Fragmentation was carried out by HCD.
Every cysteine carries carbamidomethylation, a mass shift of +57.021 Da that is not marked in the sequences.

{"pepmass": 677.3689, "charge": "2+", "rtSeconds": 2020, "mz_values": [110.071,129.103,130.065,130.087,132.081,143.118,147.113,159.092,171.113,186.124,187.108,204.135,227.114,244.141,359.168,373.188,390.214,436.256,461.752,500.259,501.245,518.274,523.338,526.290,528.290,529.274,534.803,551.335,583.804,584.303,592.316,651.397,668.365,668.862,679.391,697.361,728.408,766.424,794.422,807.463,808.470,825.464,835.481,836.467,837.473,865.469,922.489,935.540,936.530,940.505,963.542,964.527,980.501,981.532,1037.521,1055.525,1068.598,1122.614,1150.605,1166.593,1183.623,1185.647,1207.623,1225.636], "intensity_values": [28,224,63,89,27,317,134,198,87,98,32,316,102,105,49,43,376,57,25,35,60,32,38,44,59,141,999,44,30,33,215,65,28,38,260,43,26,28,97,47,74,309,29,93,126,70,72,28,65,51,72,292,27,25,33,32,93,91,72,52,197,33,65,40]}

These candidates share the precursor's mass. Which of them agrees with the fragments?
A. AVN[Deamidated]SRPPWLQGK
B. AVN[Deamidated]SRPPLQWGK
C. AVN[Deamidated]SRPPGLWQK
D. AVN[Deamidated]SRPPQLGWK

Best fit: B
How many b and y ions match? 12 for A, 16 for B, 10 for C and 12 for D.

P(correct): 0.99
Ions assigned: y1 147.113 | y2 204.135 | y3 390.214 | y4 518.274 | y6 728.408 | y7 825.464 | y9 1068.598 | y9++ 534.803 | y10 1183.623 | y10++ 592.316 | b2 171.113 | b5 529.274 | b8 836.467 | b9 964.527 | b10 1150.605 | b11 1207.623 | y1-H2O 129.103 | y1-NH3 130.087 | y2-H2O 186.124 | y2-NH3 187.108 | y3-NH3 373.188 | y4-H2O 500.259 | y4-NH3 501.245 | y9-NH3++ 526.290 | y10-NH3 1166.593 | y10-NH3++ 583.804 | a2 143.118 | a8 808.470 | a9 936.530 | a10 1122.614 | p-H2O++ 668.365 | p-NH3++ 668.862 | int SR 244.141 | int N[Deamidated]SR 359.168 | int PPLQ 436.256 | imm(W) 159.092 | y10-NH3++ isotope 584.303